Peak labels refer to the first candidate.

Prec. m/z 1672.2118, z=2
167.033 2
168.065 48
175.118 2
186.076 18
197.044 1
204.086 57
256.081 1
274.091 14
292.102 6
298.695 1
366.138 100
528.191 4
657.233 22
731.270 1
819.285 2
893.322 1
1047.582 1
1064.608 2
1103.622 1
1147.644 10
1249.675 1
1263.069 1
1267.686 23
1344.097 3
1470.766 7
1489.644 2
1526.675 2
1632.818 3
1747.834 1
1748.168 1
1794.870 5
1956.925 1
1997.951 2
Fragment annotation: no assignments
Candidate peptides: no peptide assigned

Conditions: Proteolytic enzyme: trypsin. Dissociation method: HCD.